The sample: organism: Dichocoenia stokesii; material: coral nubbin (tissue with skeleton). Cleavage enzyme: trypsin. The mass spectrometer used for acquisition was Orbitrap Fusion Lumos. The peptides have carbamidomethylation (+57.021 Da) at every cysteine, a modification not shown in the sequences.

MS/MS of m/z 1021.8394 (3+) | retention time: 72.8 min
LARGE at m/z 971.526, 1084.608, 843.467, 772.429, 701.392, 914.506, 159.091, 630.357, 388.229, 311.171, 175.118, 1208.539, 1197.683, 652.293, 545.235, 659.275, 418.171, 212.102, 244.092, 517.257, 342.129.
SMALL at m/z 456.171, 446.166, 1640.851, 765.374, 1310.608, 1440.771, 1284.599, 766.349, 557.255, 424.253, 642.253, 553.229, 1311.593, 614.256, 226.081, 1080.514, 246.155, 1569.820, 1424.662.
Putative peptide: GSDWVNPEDPNVIAENELLGAAAAIEAAAR (confident)
Mods: none
Chemical formula: C132H207N37O47
Precursor mass error: +0.6 ppm
Explained intensity: 85%
Order not fixed by the main ion series: G1-W4, P7-I13, N16-E17, I25-E26
Marked peaks: Imm-W (159.091), y1 (175.118), internal-NP (212.102), internal-EN-H2O (226.081), internal-EN (244.092), y2 (246.155), internal-VNP (311.171), internal-PED (342.129), y4 (388.229), a4 (418.171), internal-PNVI (424.253), b4 (446.166), internal-NPED (456.171), b5 (545.235), y6 (630.357), b6-NH3 (642.253), internal-PEDPNV (652.293), b6 (659.275), y7 (701.392), y8 (772.429), y9 (843.467), y10 (914.506), y11 (971.526), y12 (1084.608), y13 (1197.683), y15 (1440.771), y16 (1569.820), y17 (1640.851)